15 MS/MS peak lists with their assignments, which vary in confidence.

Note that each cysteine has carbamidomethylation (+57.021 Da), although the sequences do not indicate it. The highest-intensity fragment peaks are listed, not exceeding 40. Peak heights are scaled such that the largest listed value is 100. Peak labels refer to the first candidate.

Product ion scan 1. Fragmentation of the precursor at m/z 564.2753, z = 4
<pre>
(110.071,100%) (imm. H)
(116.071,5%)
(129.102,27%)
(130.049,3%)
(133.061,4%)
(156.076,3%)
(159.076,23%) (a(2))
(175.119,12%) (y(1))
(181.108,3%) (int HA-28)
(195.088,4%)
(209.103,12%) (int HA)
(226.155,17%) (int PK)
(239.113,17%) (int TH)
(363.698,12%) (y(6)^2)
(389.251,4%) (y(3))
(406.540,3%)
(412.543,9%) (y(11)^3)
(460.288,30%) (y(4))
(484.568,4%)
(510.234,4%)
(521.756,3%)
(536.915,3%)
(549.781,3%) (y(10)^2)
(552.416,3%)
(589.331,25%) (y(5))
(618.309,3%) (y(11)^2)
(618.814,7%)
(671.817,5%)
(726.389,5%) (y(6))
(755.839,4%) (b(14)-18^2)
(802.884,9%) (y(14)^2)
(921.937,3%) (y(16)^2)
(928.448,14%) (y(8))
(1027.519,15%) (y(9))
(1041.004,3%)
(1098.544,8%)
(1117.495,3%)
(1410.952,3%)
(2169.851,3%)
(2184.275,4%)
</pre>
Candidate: DAPKTHMTHHAVSDHEATLR
ID confidence: near certain, 99%
Next best: none
Modifications: none | Order not shown by the fragments: D1-K4, T5-H6, M7-H9, S13-D14, T18-L19

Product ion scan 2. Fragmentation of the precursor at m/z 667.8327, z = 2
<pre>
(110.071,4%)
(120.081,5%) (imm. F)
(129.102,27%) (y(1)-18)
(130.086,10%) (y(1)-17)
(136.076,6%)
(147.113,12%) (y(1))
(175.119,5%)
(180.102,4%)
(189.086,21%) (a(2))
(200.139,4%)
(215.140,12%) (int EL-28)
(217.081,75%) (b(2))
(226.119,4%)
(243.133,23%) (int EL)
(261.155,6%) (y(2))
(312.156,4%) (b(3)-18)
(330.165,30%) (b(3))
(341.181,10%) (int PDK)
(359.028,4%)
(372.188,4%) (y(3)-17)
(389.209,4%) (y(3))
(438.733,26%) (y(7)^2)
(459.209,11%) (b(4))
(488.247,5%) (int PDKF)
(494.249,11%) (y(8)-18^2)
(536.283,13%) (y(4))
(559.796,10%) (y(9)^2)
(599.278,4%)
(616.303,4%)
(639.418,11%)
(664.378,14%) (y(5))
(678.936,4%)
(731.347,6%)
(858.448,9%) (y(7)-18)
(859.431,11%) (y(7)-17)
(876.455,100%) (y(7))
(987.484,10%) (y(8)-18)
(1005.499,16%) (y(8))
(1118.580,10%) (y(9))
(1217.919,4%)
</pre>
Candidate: SELEPDKFQNK
ID confidence: near certain, 99%
Next best: none
Modifications: none | Species: Homo sapiens | Order not shown by the fragments: S1-E2, P5-D6

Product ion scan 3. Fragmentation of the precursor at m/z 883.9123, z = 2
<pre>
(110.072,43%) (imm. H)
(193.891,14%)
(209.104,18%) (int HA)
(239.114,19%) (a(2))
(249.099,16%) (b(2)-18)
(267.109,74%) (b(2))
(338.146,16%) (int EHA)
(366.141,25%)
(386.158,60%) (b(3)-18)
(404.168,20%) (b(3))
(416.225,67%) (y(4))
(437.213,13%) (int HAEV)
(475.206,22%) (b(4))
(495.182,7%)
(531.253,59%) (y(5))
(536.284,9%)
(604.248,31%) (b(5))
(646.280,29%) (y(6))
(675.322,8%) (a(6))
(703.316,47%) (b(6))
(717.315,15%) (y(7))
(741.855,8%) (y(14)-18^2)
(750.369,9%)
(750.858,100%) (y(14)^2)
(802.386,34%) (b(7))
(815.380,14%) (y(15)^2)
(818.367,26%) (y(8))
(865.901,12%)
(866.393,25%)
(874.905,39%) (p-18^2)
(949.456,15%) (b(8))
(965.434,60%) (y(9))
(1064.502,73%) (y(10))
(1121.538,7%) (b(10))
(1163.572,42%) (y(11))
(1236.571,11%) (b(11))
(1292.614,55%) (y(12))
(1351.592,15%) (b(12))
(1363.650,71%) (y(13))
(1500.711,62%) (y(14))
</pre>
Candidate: HEHAEVVFTAN[Deamidated]DSGPR
ID confidence: near certain, 99%
Next best: none
Modifications: deamidation on N11 | Species: Homo sapiens | Order not shown by the fragments: S13-R16

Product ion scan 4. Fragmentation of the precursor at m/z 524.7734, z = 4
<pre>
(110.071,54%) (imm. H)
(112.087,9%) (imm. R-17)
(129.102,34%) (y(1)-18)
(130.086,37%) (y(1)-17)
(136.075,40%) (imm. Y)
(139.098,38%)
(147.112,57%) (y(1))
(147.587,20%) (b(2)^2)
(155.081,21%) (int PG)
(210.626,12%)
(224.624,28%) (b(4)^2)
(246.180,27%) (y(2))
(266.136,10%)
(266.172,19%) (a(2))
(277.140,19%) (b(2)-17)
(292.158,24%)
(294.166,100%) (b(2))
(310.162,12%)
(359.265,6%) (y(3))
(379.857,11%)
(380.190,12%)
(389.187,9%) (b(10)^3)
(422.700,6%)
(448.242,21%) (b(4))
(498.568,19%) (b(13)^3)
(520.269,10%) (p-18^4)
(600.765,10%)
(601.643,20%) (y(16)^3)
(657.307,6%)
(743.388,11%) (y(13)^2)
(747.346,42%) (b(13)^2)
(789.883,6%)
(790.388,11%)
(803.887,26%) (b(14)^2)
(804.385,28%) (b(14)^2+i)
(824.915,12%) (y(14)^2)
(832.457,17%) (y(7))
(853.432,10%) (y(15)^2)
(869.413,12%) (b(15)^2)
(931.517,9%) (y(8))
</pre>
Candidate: RHPGYSTQTHVNDLMLVK
ID confidence: near certain, 99%
Next best: none
Modifications: none | Species: Homo sapiens | Order not shown by the fragments: R1-H2, S6-H10, N12-D13

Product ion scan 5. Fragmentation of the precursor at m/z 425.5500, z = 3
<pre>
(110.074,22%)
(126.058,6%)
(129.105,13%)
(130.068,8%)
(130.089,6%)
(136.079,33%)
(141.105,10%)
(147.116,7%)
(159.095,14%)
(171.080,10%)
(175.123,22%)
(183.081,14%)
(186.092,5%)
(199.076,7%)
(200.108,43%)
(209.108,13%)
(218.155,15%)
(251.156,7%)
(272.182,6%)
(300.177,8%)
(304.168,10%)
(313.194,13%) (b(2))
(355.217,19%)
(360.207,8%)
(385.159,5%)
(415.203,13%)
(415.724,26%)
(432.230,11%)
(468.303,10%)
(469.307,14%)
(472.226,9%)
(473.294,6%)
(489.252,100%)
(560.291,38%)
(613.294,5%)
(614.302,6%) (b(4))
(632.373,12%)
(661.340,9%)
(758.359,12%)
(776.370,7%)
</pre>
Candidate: [Carbamyl]-RLWDTAGQER
ID confidence: toss-up, 60%
Next best: none

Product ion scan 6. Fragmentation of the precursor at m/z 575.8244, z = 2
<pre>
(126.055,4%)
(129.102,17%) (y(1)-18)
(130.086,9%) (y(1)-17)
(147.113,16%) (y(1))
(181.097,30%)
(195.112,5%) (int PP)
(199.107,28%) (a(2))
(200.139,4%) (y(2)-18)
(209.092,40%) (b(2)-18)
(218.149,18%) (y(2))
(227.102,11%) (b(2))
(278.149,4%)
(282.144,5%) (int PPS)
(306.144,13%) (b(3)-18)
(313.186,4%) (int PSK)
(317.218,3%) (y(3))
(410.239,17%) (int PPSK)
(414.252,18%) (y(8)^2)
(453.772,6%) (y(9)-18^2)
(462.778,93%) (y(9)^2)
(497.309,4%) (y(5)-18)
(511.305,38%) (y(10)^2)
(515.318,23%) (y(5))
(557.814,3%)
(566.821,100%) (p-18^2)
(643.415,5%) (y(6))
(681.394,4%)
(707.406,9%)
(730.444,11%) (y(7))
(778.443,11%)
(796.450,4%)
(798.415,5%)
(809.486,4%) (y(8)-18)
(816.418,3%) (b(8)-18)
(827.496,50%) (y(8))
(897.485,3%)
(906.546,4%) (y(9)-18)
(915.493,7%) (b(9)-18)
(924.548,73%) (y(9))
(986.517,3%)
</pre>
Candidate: EPPPSKPTVAK
ID confidence: near certain, 99%
Next best: none
Modifications: none | Species: Homo sapiens | Order not shown by the fragments: P7-T8

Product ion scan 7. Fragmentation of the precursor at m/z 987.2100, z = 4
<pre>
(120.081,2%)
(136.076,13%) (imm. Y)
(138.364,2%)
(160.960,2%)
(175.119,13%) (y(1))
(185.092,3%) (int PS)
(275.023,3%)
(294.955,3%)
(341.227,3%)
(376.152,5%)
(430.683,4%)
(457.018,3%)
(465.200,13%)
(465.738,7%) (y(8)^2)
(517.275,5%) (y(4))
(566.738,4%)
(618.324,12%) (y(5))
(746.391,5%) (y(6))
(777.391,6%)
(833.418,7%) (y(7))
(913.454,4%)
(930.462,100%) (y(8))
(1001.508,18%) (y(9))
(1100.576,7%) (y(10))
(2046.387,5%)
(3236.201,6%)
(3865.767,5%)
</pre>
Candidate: AYGNCVTVCNMEN[Deamidated]LDPLGIHTGESIVVAPSQTLNDR
ID confidence: long shot, 20%
Next best: AYGNCVTVCN[Deamidated]MENLDPLGIHTGESIVVAPSQTLNDR (long shot, 20%); AYGN[Deamidated]CVTVCNMENLDPLGIHTGESIVVAPSQTLNDR (long shot, 15%); AYGNCVTVCNMENLDPLGIHTGESIVVAPSQTLNDR at M+1 (long shot, 5%)

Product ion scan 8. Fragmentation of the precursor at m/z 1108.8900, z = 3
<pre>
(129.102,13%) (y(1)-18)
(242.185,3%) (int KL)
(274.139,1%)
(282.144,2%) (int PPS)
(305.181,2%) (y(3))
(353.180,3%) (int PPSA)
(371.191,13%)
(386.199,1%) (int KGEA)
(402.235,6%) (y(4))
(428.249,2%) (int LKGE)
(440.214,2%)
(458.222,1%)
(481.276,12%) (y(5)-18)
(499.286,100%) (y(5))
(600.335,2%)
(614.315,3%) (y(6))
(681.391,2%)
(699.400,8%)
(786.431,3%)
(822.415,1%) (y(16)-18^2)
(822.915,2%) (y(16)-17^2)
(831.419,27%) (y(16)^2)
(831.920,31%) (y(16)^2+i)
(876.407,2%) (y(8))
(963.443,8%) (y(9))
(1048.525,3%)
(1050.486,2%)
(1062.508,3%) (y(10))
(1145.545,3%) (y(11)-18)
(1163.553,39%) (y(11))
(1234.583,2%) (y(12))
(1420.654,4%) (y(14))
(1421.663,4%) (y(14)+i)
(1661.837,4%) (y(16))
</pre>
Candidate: QPM[Oxidation]INLYTDRETGKLKGEATVSFDDPPSAK
ID confidence: very likely, 90%
Next best: none
Modifications: oxidation on M3 | Species: Homo sapiens | Order not shown by the fragments: Q1-K14, L15-K16, G17-E18, F23-D24, S28-K30

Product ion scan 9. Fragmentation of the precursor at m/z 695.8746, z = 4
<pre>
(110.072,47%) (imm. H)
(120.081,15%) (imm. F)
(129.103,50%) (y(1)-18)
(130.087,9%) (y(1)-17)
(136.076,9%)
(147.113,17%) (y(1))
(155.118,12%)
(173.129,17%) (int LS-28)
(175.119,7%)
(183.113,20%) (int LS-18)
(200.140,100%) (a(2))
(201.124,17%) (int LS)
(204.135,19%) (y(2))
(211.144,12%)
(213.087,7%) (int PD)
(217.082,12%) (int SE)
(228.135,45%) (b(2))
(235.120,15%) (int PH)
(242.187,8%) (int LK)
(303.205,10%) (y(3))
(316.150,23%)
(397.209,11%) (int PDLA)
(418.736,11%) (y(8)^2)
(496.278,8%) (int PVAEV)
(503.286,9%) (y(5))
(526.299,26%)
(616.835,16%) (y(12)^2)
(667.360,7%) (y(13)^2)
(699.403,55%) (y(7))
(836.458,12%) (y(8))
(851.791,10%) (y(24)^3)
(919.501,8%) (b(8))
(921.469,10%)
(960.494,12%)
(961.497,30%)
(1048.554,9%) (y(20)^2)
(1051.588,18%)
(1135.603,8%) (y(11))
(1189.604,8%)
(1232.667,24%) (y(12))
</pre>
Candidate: NLSELKPHINGPFTPDLAHPVAEVGK
ID confidence: very likely, 90%
Next best: none
Modifications: none | Species: Homo sapiens | Order not shown by the fragments: N1-L2, S3-K6, P7-H8, I9-F13, D16-A18, P20-V21, A22-E23

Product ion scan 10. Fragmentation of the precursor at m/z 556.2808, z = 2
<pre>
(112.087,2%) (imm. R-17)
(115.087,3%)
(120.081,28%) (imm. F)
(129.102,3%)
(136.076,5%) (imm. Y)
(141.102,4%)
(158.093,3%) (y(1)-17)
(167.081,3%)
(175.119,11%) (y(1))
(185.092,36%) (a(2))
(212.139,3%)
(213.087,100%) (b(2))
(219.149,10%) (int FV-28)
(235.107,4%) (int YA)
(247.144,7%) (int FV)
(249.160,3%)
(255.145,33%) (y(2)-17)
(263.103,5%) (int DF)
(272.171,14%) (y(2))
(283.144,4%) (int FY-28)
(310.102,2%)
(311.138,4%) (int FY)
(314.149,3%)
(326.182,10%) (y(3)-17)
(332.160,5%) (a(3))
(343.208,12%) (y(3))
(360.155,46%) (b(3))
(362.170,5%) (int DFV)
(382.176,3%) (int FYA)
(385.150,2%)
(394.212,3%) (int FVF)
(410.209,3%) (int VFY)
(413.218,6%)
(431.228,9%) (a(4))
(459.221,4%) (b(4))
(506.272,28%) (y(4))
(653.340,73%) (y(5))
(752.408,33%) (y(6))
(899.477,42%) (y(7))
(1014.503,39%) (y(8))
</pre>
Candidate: PDFVFYAPR
ID confidence: near certain, 99%
Next best: none
Modifications: none | Order not shown by the fragments: none

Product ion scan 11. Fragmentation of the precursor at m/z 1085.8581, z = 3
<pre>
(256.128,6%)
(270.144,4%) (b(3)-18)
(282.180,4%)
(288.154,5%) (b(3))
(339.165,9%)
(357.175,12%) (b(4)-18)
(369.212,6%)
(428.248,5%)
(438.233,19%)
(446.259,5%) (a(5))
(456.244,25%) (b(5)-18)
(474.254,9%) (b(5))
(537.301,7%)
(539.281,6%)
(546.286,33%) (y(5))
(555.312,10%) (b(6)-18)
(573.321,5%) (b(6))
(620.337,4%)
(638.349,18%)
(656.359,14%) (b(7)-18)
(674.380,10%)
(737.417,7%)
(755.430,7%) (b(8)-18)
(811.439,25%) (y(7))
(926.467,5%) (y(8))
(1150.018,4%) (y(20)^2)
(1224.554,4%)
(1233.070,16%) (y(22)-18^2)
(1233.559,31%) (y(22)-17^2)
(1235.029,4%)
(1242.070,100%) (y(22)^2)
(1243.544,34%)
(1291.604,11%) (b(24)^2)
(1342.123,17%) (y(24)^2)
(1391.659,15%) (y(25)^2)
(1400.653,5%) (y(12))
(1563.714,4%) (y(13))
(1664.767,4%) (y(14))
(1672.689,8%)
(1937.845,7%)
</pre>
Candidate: SLSSVVTVPSSNFGTQTYTCNVDHKPSNTK
ID confidence: very likely, 90%
Next best: none
Modifications: only the fixed ones | Species: Homo sapiens | Order not shown by the fragments: S1-S3, S4-V5, T7-V8, P9-S10, S11-Q16, T19-V22, P26-K30

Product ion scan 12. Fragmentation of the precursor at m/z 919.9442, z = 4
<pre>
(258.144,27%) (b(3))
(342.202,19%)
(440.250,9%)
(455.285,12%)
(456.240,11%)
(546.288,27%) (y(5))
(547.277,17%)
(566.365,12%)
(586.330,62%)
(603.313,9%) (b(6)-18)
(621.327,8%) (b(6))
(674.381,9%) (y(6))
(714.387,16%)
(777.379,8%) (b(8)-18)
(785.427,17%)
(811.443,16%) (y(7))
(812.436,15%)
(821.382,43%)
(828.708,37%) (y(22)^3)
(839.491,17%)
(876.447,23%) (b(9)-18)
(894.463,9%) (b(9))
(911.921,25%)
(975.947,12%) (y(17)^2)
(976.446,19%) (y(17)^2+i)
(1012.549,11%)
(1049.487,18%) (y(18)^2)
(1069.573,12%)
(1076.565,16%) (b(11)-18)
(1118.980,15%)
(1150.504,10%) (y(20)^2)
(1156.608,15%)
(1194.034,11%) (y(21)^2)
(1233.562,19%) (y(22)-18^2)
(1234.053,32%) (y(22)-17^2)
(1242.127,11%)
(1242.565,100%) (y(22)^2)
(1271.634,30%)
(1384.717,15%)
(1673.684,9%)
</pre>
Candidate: SGLYSLSSVVTVPSSN[Deamidated]FGTQTYTCNVDHKPSNTK
ID confidence: likely, 75%
Next best: SGLYSLSSVVTVPSSNFGTQTYTCN[Deamidated]VDHKPSNTK (long shot, 10%); SGLYSLSSVVTVPSSNFGTQ[Deamidated]TYTCNVDHKPSNTK (long shot, 5%)
Species: Homo sapiens

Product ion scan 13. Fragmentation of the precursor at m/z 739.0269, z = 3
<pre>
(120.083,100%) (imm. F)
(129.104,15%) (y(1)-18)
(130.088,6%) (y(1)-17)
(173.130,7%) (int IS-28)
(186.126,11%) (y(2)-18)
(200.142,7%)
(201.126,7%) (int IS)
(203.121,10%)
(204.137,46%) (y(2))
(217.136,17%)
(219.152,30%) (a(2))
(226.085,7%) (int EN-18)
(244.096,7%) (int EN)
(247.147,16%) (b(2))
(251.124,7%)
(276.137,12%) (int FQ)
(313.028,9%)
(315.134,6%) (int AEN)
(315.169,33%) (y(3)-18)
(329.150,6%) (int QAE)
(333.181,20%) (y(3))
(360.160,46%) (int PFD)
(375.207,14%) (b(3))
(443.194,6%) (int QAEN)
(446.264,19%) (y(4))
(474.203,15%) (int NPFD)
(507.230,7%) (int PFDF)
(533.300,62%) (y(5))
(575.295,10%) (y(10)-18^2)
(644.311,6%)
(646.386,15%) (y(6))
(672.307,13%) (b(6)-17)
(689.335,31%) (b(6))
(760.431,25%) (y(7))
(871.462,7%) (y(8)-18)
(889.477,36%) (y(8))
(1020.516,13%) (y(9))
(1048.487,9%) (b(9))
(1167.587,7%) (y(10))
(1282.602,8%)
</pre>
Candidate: VFQAENPFDFMENISLEGK
ID confidence: very likely, 90%
Next best: none
Modifications: none | Order not shown by the fragments: V1-F2, A4-N6, P7-D9, G18-K19

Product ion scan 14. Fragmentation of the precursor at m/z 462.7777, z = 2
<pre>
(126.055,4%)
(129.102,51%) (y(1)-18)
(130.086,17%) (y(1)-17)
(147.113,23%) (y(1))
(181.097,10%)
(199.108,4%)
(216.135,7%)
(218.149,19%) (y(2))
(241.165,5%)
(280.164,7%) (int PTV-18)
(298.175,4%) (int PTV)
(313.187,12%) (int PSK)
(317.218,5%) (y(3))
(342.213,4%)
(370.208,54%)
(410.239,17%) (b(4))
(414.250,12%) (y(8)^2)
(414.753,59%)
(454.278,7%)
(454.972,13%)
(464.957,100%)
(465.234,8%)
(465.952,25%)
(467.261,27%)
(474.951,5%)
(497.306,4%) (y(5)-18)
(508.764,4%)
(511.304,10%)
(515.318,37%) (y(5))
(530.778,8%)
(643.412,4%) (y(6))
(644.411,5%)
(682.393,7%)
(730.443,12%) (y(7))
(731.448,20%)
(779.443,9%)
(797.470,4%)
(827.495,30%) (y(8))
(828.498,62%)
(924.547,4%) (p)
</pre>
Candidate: PPSKPTVAK
ID confidence: near certain, 99%
Next best: none
Modifications: none | Species: Homo sapiens | Order not shown by the fragments: P5-T6

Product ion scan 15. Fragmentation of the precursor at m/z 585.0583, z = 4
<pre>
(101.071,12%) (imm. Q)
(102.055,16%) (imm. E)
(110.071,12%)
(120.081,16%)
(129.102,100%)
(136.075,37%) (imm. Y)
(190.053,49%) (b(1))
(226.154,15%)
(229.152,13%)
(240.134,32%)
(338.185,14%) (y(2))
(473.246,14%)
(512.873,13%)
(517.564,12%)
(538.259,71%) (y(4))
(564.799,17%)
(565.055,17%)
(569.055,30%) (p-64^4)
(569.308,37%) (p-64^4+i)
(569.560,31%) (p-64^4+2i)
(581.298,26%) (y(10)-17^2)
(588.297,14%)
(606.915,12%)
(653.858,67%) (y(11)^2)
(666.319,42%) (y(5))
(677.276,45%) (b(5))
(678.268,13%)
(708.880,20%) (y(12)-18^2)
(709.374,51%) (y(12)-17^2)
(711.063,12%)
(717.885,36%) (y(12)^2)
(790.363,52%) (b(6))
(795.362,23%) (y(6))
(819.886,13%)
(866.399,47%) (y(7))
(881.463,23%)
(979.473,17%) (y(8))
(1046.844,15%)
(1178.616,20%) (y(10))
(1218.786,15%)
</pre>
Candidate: [Acetyl]-M[Oxidation]EKTELIQKAKLAEQAERY
ID confidence: near certain, 99%
Next best: none
Modifications: acetylation on the N-terminus and oxidation on M1 | Species: Homo sapiens | Order not shown by the fragments: E2-E5, A10-K11, A16-E17, R18-Y19

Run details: Derived from Homo sapiens. The fragments were produced by HCD.